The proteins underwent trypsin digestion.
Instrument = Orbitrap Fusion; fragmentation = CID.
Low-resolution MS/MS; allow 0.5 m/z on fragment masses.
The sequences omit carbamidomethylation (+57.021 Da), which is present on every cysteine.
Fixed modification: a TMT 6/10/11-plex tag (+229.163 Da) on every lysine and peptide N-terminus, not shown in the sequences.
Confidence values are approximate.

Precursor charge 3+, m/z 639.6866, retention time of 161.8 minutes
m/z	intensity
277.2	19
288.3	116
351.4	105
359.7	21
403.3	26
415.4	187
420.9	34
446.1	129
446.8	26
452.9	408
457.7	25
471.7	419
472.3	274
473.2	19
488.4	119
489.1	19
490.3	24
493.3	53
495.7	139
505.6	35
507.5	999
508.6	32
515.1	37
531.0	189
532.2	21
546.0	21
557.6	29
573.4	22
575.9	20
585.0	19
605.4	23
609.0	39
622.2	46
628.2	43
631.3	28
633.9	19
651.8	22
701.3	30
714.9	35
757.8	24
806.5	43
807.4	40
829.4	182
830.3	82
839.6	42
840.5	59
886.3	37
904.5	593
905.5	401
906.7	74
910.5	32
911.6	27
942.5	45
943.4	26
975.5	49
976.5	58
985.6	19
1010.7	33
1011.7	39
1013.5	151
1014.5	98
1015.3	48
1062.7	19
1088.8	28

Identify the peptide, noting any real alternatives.
GDLWQIAPGLFSDLR (confidence 99%)

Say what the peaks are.
288.3 [y2] | 351.4 [b4^2+] | 403.3 [y3] | 415.4 [b5^2+] | 452.9 [y8^2+] | 471.7 [b6^2+] | 488.4 [y9^2+] | 490.3 [y4] | 507.5 [b7^2+] | 609.0 [y11^2+] | 701.3 [b4] | 829.4 [b5] | 830.3 [b5 isotope] | 904.5 [y8] | 905.5 [y8 isotope] | 942.5 [b6] | 943.4 [b6 isotope] | 975.5 [y9] | 1013.5 [b7] | 1014.5 [b7 isotope]

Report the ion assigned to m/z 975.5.
Peak m/z 975.5 -> y9: the last 9 residues (APGLFSDLR), charge 1+.